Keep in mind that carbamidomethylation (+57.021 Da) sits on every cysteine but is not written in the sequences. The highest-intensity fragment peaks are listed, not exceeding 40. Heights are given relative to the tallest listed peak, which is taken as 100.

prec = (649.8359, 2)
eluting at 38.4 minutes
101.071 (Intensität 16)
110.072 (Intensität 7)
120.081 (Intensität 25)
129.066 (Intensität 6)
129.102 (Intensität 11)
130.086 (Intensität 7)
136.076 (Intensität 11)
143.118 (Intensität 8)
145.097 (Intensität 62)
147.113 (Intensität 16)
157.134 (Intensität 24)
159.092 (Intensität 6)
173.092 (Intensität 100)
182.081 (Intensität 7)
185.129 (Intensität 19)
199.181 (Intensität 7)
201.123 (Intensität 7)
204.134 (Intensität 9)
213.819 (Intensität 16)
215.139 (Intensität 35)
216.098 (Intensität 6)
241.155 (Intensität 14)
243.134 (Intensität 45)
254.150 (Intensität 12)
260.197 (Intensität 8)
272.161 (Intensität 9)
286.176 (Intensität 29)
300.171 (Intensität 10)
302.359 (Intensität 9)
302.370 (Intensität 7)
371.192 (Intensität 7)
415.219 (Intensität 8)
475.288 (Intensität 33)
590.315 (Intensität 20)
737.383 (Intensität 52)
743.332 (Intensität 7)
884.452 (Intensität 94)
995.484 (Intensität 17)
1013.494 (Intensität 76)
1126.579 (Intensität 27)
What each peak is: 101.071 = immonium Q, 120.081 = immonium F, 129.102 = y1-H2O, 130.086 = y1-NH3, 145.097 = a2, 147.113 = y1, 157.134 = int AI-CO, 173.092 = b2, 185.129 = int AI, 215.139 = int IE-CO, 216.098 = int SQ, 243.134 = int IE, 260.197 = y2, 286.176 = b3, 415.219 = b4, 475.288 = y4, 590.315 = y5, 737.383 = y6, 884.452 = y7, 995.484 = y8-H2O, 1013.494 = y8, 1126.579 = y9
Interpretation: TAIEFFDSQIK (0.99)
Monoisotopic mass: 1297.6554 Da; Matched intensity: 82%; Bond coverage: 8 of 10; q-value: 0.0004; Observed mass: 1297.657 Da

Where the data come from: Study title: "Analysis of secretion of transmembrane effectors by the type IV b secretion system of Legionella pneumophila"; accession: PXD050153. This one is from Legionella pneumophila. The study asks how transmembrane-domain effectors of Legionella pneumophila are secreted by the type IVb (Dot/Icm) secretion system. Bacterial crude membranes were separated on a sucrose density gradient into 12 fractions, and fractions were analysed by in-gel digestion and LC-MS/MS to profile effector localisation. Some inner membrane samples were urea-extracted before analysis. Digestion of the proteins employed trypsin. Acquisition: HCD on Q Exactive.